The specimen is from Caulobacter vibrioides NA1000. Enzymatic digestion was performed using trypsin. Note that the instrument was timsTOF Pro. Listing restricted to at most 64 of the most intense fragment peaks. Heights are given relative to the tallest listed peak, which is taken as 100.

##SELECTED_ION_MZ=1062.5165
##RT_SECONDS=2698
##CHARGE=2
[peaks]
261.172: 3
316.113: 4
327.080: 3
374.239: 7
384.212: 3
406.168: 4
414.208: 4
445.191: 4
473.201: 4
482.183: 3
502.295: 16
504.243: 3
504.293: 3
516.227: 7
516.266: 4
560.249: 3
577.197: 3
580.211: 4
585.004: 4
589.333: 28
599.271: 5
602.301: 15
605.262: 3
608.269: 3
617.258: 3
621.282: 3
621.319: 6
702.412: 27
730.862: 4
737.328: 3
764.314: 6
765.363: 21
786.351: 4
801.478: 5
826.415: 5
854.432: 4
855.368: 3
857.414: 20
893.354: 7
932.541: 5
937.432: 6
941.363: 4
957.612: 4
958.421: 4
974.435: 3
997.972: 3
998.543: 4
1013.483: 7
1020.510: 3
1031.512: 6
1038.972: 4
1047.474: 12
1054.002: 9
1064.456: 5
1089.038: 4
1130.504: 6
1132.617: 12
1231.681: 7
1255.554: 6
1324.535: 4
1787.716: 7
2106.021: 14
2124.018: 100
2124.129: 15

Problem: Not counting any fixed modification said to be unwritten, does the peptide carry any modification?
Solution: Yes, the peptide has oxidation on M7.

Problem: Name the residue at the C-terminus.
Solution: It is lysine (K).

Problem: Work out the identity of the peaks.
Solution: y(3) 374.24, y(5) 502.30, y(6) 589.33, y(7) 702.41, y(8) 801.48, y(9) 932.54, y(11) 1132.62, y(12) 1231.68, b(4) 445.19, b(5) 516.23, b(7) 764.31, b(8) 893.35, b(6)-H2O 599.27, precursor-NH3++ 1054.00, precursor 2124.02, internal DEA 316.11

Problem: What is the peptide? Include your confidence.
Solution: VTDEATM[+15.9949]EVAEMVLSGAINK [99%]

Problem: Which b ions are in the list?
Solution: b4, b5, b7 and b8.

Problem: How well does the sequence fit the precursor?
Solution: The expected m/z is 1062.5136, making the error +2.7 ppm.

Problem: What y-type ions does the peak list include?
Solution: y3, y5, y6, y7, y8, y9, y11 and y12.

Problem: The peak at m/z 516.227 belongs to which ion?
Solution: Ion: b(5). m/z: 516.227. Corresponds to the first 5 residues (VTDEA), charge 1+.